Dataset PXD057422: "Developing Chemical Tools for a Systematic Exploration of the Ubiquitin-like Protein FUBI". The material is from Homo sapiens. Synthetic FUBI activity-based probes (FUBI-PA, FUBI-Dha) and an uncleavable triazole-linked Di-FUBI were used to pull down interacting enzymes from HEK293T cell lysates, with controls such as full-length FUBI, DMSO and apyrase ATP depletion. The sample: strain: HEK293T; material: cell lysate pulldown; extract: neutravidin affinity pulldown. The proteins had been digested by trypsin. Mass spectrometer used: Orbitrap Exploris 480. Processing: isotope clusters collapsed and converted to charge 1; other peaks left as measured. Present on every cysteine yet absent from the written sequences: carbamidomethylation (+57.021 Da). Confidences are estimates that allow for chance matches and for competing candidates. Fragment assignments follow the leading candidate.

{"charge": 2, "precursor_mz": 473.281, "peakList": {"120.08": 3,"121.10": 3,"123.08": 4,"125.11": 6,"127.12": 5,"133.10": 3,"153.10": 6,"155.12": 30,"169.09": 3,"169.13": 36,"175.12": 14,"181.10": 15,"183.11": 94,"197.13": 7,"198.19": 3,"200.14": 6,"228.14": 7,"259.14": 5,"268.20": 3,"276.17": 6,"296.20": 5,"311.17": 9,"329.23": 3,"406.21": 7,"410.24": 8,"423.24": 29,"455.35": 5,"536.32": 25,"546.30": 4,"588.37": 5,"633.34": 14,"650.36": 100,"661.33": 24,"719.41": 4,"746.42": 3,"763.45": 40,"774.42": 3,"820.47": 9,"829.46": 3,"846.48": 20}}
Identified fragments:
175.12	y1
276.17	y2
423.24	y3
536.32	y4
650.36	y5
763.45	y6
820.47	y7
183.11	b2
296.20	b3
410.24	b4
259.14	y2-NH3
406.21	y3-NH3
633.34	y5-NH3
746.42	y6-NH3
155.12	a2
268.20	a3
200.14	internal-IN-CO
228.14	internal-IN
120.08	immonium F
What it could be:
1) (+26.02)-VGINIFTR (0.75)